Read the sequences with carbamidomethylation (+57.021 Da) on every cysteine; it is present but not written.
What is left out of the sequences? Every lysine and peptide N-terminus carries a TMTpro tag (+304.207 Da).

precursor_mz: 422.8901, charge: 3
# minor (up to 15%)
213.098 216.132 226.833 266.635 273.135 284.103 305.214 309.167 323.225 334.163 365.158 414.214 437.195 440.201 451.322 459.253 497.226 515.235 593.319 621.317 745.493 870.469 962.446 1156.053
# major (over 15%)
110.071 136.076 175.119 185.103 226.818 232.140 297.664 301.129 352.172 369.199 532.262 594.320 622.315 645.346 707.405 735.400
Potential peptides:
1. N[-17.0265]GYLYHGR | 75%
Neutral mass: 1265.648 Da
Labelled peaks:
| m/z | ion |
|---|---|
| 110.071 | immonium H |
| 136.076 | immonium Y |
| 175.119 | y1 |
| 185.103 | y3^2 |
| 232.140 | y2 |
| 266.635 | y4^2 |
| 273.135 | YH-CO internal |
| 301.129 | YH internal |
| 305.214 | cleaved tag |
| 352.172 | y3-NH3 |
| 369.199 | y3 |
| 414.214 | LYH internal |
| 459.253 | b2 |
| 515.235 | y4-NH3 |
| 532.262 | y4 |
| 594.320 | a3 |
| 622.315 | b3 |
| 645.346 | y5 |
| 707.405 | a4 |
| 735.400 | b4 |

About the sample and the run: The protein sample was treated with trypsin for digestion. The mass spectrometer was Orbitrap Fusion Lumos.